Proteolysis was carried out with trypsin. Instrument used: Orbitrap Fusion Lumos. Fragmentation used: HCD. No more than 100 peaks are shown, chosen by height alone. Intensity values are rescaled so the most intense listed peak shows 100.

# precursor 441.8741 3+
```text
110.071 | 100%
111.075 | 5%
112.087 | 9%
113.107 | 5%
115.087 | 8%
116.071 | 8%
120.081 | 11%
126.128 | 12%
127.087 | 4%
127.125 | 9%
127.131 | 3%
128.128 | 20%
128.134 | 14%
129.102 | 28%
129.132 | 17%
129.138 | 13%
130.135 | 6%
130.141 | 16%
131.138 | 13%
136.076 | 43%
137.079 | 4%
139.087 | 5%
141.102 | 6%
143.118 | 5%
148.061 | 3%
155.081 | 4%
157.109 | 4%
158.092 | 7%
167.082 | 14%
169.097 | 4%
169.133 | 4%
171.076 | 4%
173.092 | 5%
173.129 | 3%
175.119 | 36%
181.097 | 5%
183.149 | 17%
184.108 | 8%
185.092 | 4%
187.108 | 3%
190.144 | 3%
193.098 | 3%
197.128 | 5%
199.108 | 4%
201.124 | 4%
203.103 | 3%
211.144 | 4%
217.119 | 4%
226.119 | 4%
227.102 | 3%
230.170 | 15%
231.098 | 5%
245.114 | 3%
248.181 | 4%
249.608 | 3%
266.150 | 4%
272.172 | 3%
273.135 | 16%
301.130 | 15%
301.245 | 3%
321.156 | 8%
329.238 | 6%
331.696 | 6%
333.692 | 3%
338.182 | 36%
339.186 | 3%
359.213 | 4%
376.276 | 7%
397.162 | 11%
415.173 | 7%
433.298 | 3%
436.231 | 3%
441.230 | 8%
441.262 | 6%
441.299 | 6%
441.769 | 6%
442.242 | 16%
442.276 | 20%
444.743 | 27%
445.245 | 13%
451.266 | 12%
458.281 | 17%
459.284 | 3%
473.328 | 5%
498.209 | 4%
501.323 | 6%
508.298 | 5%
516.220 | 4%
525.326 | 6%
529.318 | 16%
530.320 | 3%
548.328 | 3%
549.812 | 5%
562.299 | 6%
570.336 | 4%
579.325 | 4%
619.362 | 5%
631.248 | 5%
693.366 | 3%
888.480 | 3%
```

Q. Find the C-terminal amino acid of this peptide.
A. It is arginine (R).

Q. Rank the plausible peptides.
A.
* HYNTDNQIYR [firm, 99%]

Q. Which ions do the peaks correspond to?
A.
- 175.119: y1
- 338.182: y2
- 451.266: y3
- 579.325: y4
- 693.366: y5
- 301.130: b2
- 415.173: b3
- 516.220: b4
- 631.248: b5
- 157.109: y1-H2O
- 158.092: y1-NH3
- 321.156: y2-NH3
- 562.299: y4-NH3
- 397.162: b3-H2O
- 498.209: b4-H2O
- 249.608: b4-H2O^2
- 273.135: a2
- 110.071: immonium H
- 112.087: immonium R-NH3
- 136.076: immonium Y
- 126.128: reporter
- 127.125: reporter
- 127.131: reporter
- 128.128: reporter
- 128.134: reporter
- 129.132: reporter
- 129.138: reporter
- 130.135: reporter
- 130.141: reporter
- 131.138: reporter
- 111.075: immonium H iso1
- 137.079: immonium Y iso1
- 339.186: y2 iso1

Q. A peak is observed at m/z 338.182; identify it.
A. m/z 338.182, ion y2, the last 2 residues (YR), charge 1+.